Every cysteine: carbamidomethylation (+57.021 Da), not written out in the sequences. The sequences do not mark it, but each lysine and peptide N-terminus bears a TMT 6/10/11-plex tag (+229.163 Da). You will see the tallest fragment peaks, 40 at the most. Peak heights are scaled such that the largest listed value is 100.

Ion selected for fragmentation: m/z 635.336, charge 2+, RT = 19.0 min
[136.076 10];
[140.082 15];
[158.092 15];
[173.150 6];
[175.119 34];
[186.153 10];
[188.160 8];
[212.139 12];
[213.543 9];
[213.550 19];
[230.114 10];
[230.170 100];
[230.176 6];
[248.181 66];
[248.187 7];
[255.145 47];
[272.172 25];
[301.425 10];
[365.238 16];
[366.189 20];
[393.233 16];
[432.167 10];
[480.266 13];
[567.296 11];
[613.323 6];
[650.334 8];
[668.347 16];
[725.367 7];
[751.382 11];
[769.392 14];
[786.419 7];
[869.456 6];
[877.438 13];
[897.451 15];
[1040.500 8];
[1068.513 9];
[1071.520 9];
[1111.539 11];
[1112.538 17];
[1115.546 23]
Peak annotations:
| m/z | ion |
|---|---|
| 136.076 | imm. Y |
| 158.092 | y1-NH3 |
| 175.119 | y1 |
| 230.170 | tag ion |
| 255.145 | y2-NH3 |
| 272.172 | y2 |
| 365.238 | a1 |
| 393.233 | b1 |
| 480.266 | b2 |
| 567.296 | b3 |
| 650.334 | b4-H2O |
| 668.347 | b4 |
| 751.382 | b5-H2O |
| 769.392 | b5 |
| 869.456 | a6 |
| 877.438 | y8 |
| 897.451 | b6 |
Proposed peptide: YSSTTQTPR - 99%
Theoretical neutral mass: 1268.6564 Da
Protein match: AW555464 protein (Cep170b, B9EIX2)
Position in protein: 1231-1239
Protein's organism: Mus musculus
Order not fixed by the main ion series: none

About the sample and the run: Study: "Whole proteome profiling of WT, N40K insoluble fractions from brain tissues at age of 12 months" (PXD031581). The sample was sourced from Mus musculus. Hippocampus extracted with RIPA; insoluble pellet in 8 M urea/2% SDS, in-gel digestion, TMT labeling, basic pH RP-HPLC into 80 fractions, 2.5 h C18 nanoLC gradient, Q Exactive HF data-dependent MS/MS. Conditions of this sample: run type: fraction series; material: hippocampus; time: 12 months of age; extract: RIPA-insoluble fraction (8 M urea, 2% SDS); tmt mix: wild type and N40K transgenic; fraction: 33. Proteins were digested with trypsin. Fragmentation: HCD; instrument: Q Exactive HF.